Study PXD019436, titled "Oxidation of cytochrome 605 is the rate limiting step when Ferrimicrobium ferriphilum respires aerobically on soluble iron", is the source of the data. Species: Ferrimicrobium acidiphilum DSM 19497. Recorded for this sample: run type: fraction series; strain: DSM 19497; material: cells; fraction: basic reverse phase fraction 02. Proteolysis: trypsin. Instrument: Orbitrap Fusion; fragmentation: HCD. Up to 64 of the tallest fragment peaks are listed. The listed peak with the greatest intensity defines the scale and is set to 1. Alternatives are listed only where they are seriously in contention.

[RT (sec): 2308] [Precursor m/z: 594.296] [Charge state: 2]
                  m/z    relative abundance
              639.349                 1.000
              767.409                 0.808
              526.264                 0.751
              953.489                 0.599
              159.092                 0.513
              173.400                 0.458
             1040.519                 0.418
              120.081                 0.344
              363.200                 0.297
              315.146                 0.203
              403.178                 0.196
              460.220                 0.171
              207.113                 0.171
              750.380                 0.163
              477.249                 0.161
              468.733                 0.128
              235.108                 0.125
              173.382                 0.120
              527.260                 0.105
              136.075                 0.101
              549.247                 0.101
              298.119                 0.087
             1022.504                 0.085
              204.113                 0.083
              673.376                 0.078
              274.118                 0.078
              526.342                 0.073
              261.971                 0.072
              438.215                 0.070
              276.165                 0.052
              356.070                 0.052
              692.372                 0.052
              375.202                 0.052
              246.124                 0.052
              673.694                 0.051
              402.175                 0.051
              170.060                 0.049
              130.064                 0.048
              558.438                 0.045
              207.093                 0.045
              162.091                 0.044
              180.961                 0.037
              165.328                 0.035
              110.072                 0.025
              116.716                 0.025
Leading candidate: FSWQLYSTR (very strong)
PTMs: none | Elemental formula: C56H78N14O15 | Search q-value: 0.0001 | Taxon: Ferrimicrobium acidiphilum | Observed mass: 1186.577 Da | Order not fixed by the main ion series: T8-R9
Annotated peaks: immonium F (120.081); immonium Y (136.075); immonium W (159.092); a(2)+ (207.113); b(2)+ (235.108); internal-SW-CO (246.124); internal-SW (274.118); y(2)+ (276.165); internal-WQ (315.146); y(3)+ (363.200); y(6)-H2O++ (375.202); b(3)-H2O+ (403.178); y(7)-NH3++ (468.733); y(7)++ (477.249); y(4)+ (526.264); b(4)+ (549.247); y(5)+ (639.349); y(6)-NH3+ (750.380); y(6)+ (767.409); y(7)+ (953.489); y(8)-H2O+ (1022.504); y(8)+ (1040.519)